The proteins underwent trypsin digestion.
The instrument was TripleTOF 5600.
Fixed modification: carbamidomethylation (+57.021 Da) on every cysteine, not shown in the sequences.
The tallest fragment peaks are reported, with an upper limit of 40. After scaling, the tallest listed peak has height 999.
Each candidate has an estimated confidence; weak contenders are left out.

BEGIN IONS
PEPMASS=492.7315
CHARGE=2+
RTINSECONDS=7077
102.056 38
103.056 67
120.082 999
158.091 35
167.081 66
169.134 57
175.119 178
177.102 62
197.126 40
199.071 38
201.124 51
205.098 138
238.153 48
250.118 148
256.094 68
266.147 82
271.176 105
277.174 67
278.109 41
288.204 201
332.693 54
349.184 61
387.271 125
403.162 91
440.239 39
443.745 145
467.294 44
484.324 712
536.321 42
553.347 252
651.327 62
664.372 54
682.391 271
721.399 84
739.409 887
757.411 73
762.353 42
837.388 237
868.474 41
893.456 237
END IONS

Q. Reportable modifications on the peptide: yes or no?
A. Modified: yes (phosphorylation on S4).

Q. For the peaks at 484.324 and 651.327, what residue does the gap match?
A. The two peaks differ by 167.003; this matches serine (S) with phosphorylation, residue mass 166.998.

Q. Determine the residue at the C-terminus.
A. R (arginine).

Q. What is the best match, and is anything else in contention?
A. FGES(+79.97)PVLR - very strong, 99%

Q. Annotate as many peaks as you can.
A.
  120.082 imm. F
  739.409 y7-H3PO4
  484.324 y4
  682.391 y6-H3PO4
  553.347 y5-H3PO4
  837.388 y7
  288.204 y2
  175.119 y1
  443.745 p-H3PO4 2+
  205.098 b2
  387.271 y3
  271.176 y2-NH3
  403.162 b4-H3PO4
  277.174 y5-H3PO4 2+
  651.327 y5
  177.102 a2
  467.294 y4-NH3
  762.353 y6-H2O
  102.056 imm. E
  158.091 y1-NH3

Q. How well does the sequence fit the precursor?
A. Since the calculated m/z is 492.7312, the error works out to +0.7 ppm.